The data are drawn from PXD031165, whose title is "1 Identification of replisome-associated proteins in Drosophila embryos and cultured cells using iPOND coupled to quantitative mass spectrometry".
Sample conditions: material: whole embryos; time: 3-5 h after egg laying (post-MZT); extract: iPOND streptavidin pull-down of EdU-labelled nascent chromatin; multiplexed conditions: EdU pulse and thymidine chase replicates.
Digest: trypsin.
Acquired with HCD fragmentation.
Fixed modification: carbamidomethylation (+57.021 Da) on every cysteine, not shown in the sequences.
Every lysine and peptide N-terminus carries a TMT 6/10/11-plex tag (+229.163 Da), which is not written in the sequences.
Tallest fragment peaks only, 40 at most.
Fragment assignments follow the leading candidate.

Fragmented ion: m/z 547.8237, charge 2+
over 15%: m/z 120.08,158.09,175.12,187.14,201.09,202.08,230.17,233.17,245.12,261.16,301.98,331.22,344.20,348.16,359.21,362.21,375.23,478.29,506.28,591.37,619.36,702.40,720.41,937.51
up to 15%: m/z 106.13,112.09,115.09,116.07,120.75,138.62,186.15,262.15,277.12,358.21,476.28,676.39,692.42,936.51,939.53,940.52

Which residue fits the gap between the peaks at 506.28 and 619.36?
The residue mass of leucine or isoleucine (L/I) is 113.08, which matches the gap of 113.08.

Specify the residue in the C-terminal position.
R, arginine.

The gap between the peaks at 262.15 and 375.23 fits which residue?
A difference of 113.08 is observed; it matches leucine or isoleucine (L/I), residue mass 113.08.

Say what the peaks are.
506.28: b2; 175.12: y1; 359.21: b1; 230.17: cleaved tag; 619.36: b3; 245.12: y2-NH3; 158.09: y1-NH3; 120.08: immonium F; 233.17: int. FI-CO; 702.40: b4-H2O; 331.22: a1; 720.41: b4; 344.20: int. FIT-H2O; 478.29: a2; 261.16: int. FI; 362.21: int. FIT; 591.37: a3; 375.23: y3; 262.15: y2; 112.09: immonium R-NH3; 692.42: a4; 476.28: y4; 358.21: y3-NH3

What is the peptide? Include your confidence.
EFITLSR
Estimated probability: 0.99

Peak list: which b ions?
b1, b2, b3 and b4.

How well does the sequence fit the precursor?
Theory gives m/z 547.8240; the error is then -0.5 ppm.

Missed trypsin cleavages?
Missed cleavages: none.

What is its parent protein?
ATP-dependent DNA helicase 2 subunit 1 (Irbp, Q23976), residues 218 to 224.